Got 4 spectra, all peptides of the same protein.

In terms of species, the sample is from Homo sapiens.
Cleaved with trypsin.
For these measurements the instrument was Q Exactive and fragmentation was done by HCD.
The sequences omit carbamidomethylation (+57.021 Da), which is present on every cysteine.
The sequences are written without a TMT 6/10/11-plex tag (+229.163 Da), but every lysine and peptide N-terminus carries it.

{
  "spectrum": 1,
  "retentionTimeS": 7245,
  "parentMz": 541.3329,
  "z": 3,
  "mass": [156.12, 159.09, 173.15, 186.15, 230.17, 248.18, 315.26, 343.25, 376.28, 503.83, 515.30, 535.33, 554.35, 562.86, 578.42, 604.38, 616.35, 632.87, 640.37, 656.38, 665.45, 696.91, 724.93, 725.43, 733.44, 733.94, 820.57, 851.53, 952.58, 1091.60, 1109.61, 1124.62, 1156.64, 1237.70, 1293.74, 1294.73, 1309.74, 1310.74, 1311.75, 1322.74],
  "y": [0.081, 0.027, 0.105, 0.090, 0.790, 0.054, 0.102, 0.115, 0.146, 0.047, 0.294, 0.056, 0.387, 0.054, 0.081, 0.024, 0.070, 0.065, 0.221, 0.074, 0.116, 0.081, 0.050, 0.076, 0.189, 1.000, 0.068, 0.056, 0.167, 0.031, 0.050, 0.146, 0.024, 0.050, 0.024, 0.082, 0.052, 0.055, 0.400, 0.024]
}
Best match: IGDTWSKK
ID confidence: 99%
Assignments: 376.28 = y1, 820.57 = y3, 503.83 = y4²⁺, 554.35 = y5²⁺, 640.37 = y7²⁺, 343.25 = b1, 515.30 = b3, 616.35 = b4, 315.26 = a1, 535.33 = precursor-H2O³⁺, 159.09 = Imm-W, 230.17 = whole tag

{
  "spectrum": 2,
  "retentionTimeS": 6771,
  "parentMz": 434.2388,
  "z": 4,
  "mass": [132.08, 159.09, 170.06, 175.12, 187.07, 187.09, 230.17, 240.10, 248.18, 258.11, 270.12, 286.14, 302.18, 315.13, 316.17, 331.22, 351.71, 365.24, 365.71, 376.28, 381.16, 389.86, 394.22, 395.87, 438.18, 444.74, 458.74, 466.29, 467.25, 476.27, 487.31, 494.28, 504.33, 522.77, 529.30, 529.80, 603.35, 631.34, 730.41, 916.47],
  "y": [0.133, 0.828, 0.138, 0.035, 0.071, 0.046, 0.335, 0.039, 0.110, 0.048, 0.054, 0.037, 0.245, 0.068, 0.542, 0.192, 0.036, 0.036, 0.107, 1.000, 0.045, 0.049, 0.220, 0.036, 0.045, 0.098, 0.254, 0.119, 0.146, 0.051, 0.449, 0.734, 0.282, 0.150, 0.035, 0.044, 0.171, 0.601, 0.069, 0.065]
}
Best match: TYHVGEQWQK
ID confidence: 99%
Assignments: 376.28 = y1, 504.33 = y2, 331.22 = b1, 494.28 = b2, 631.34 = b3, 316.17 = b3²⁺, 730.41 = b4, 365.71 = b4²⁺, 394.22 = b5²⁺, 916.47 = b6, 458.74 = b6²⁺, 522.77 = b7²⁺, 487.31 = y2-NH3, 476.27 = b2-H2O, 466.29 = a2, 603.35 = a3, 187.07 = GE internal, 240.10 = EQ-H2O internal, 258.11 = EQ internal, 286.14 = VGE internal, 315.13 = GEQ internal, 159.09 = Imm-W, 230.17 = whole tag

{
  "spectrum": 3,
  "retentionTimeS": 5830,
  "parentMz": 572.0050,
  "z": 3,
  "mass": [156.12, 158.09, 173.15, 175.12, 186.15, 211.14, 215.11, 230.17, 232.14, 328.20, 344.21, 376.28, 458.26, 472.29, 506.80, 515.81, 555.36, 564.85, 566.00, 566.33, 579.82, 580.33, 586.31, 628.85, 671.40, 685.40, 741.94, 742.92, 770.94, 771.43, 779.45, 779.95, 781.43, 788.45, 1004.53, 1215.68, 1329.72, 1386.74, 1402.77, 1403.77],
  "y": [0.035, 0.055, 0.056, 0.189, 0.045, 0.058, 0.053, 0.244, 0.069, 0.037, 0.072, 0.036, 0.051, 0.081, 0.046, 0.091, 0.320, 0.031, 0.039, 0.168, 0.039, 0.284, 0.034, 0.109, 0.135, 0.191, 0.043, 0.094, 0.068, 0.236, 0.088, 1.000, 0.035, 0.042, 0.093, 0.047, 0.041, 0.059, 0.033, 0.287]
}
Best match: NNQKSEPLIGR
ID confidence: 99%
Assignments: 175.12 = y1, 232.14 = y2, 555.36 = y5, 771.43 = y7, 564.85 = y8²⁺, 344.21 = b1, 458.26 = b2, 586.31 = b3, 472.29 = b4²⁺, 515.81 = b5²⁺, 580.33 = b6²⁺, 628.85 = b7²⁺, 685.40 = b8²⁺, 741.94 = b9²⁺, 158.09 = y1-NH3, 215.11 = y2-NH3, 328.20 = y3-NH3, 506.80 = b5-H2O²⁺, 566.00 = precursor-H2O³⁺, 566.33 = precursor-NH3³⁺, 211.14 = PL internal, 230.17 = whole tag

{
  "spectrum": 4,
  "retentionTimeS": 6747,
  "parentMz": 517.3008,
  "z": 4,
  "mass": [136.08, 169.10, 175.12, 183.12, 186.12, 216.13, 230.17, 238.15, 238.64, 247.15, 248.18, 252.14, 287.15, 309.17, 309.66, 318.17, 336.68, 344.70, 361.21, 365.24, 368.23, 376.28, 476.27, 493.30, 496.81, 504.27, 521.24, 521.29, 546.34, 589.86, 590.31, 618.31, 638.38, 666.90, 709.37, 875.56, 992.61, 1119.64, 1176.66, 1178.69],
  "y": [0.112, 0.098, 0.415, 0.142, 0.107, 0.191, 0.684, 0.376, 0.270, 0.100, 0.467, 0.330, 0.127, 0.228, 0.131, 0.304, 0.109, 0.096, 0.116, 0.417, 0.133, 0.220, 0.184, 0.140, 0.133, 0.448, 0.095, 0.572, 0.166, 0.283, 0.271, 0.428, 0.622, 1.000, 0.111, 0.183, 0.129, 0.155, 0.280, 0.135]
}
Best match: QYNVGPSVSKYPLR
ID confidence: 99%
Assignments: 175.12 = y1, 992.61 = y6, 496.81 = y6²⁺, 546.34 = y7²⁺, 589.86 = y8²⁺, 638.38 = y9²⁺, 666.90 = y10²⁺, 521.29 = b2, 368.23 = y3-NH3, 504.27 = b2-NH3, 618.31 = b3-NH3, 493.30 = a2, 136.08 = Imm-Y, 230.17 = whole tag

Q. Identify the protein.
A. Fibronectin (FN1, P02751).